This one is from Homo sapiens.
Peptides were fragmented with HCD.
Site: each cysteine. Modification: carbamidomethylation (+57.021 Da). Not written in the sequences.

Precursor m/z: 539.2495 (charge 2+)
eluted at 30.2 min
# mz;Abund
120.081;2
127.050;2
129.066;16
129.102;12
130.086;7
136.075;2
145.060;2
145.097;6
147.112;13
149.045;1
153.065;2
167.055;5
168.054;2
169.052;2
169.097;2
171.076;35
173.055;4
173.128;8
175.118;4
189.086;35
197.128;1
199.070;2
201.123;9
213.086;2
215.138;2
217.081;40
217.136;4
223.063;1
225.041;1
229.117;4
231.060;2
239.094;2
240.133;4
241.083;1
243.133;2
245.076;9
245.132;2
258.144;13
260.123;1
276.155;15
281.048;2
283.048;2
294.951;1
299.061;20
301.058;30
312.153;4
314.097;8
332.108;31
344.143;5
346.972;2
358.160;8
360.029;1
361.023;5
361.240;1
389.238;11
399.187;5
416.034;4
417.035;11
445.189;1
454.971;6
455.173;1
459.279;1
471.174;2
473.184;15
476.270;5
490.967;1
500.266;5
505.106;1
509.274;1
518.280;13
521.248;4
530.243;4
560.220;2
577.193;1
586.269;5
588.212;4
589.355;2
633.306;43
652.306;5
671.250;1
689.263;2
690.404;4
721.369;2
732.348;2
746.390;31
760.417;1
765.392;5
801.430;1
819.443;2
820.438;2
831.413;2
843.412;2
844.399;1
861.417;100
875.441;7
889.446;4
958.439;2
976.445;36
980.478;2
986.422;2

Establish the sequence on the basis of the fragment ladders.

Precursor m/z 539.2495, charge 2+, neutral mass 1076.484 Da.

Series: y; read from: C-terminus; start: water plus a proton (19.018):
y1 147.112: +128.094 = K
y2 276.155: +129.043 = E
y3 389.238: +113.083 = L/I
y4 518.280: +129.042 = E
y5 633.306: +115.026 = D
y6 746.390: +113.084 = L/I
y7 861.417: +115.027 = D
y8 976.445: +115.028 = D
Subtracting the last y ion from MH+: 101.05 = T

b series from the N-terminal end, starting value H+ (1.007):
b2 217.081: +216.074 = a gap consistent with D + T, or E + S
b3 332.108: +115.027 = D
b4 445.189: +113.081 = L/I
b5 560.220: +115.031 = D
b6 689.263: +129.043 = E
Gap from the last b ion to MH+ - H2O: 370.22 = a gap, not read here

The peptide in the match is TDDLDEIEK, at 1076.487 Da by calculation. The ladders do not distinguish L from I.

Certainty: near certain, 99%
Interpreted peaks:
- 129.102: y1-H2O
- 130.086: y1-NH3
- 147.112: y1
- 189.086: a2
- 199.070: b2-H2O
- 201.123: int DL-CO
- 215.138: int EI-CO
- 217.081: b2
- 229.117: int DL
- 231.060: int DD
- 243.133: int EI
- 245.076: int DE
- 258.144: y2-H2O
- 276.155: y2
- 314.097: b3-H2O
- 332.108: b3
- 344.143: int DDL
- 358.160: int LDE
- 389.238: y3
- 445.189: b4
- 473.184: int DLDE
- 500.266: y4-H2O
- 518.280: y4
- 530.243: prec-H2O++
- 560.220: b5
- 633.306: y5
- 671.250: b6-H2O
- 689.263: b6
- 746.390: y6
- 843.412: y7-H2O
- 861.417: y7
- 958.439: y8-H2O
- 976.445: y8